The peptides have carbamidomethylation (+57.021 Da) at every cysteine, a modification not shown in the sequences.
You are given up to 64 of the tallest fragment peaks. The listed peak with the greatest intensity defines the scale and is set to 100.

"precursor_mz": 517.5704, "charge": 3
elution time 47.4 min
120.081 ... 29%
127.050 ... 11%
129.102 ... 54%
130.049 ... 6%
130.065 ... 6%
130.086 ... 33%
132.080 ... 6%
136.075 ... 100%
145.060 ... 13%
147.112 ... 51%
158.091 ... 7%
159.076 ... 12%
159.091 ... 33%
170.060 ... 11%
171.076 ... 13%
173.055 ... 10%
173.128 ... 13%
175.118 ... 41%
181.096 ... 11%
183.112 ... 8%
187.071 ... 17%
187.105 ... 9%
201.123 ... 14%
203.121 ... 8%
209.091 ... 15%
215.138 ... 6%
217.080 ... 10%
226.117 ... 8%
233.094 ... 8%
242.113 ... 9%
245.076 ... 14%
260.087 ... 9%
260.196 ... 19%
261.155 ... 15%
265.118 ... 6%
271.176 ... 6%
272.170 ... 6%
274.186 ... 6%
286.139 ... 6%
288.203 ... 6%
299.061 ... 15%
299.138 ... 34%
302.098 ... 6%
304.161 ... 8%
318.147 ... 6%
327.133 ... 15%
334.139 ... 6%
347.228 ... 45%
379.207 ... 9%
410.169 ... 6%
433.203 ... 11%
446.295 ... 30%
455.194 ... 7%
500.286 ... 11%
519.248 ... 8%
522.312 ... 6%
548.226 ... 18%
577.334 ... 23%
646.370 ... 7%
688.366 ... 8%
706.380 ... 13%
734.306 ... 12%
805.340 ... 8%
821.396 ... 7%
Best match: YYTSASGDEMVSLK [0.99]
Mods: none
Monoisotopic mass: 1549.6970 Da
Error: -4.9 ppm
Intensity explained: 47%
Bonds covered: 7 of 13
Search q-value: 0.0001
Source protein: Heat shock protein HSP 90-alpha (Hsp90aa1, P07901)
Taxon: Mus musculus
Observed mass: 1549.689 Da
Order taken from the database: T3-D8
Fragment ions: 129.10 y1-H2O, 130.09 y1-NH3, 136.08 Imm-Y, 147.11 y1, 215.14 y4-NH3 2+, 260.09 internal SGD, 260.20 y2, 299.14 a2, 302.10 internal GDE, 318.15 internal MVS, 327.13 b2, 347.23 y3, 410.17 b3-H2O, 446.30 y4, 577.33 y5, 688.37 y6-H2O, 706.38 y6
Another precursor seems to contribute: LQHPLGVAWDEER (3+, m/z 517.26): 175.12 y1, 304.16 y2, 379.21 b3, 433.20 y3, 548.23 y4, 734.31 y5, 805.34 y6

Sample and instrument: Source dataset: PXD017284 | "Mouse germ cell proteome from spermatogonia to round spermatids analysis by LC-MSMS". Sample origin: Mus musculus. Recorded for this sample: material: male germ cells; fraction: fraction 1. Cleaved with trypsin. Instrument: Q Exactive HF; fragmentation: HCD.